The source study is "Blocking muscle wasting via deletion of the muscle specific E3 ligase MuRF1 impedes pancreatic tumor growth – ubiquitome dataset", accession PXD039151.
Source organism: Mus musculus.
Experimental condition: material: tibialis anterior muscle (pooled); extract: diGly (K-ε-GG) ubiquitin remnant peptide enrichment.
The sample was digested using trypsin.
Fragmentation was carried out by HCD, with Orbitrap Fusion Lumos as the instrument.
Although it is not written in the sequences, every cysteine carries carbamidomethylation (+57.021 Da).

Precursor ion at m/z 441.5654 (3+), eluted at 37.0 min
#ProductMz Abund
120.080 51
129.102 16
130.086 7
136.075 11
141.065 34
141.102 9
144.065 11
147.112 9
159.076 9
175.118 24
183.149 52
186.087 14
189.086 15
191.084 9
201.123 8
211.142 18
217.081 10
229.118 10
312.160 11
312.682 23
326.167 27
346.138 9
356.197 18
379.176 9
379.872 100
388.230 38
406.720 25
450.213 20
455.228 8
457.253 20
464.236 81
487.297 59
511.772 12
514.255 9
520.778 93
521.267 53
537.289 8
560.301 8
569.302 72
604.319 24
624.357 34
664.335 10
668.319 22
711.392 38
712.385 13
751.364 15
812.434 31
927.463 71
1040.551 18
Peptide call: GGAPLDTSHVNVR
Assignment confidence: 75%
Runners-up: nothing close
Observed mass: 1321.674 Da
Peak annotations: y1 = 175.118 | y3 = 388.230 | y4 = 487.297 | y5 = 624.357 | y5^2+ = 312.682 | y6 = 711.392 | y6^2+ = 356.197 | y7 = 812.434 | y7^2+ = 406.720 | y8 = 927.463 | y8^2+ = 464.236 | y9 = 1040.551 | y9^2+ = 520.778 | y10^2+ = 569.302 | y10^3+ = 379.872 | b3 = 186.087 | y8-H2O^2+ = 455.228 | y9-H2O^2+ = 511.772 | y10-H2O^2+ = 560.301 | int(PL-CO) = 183.149 | int(TS) = 189.086 | int(LD-CO) = 201.123 | int(PL) = 211.142 | int(DT) = 217.081 | int(LD) = 229.118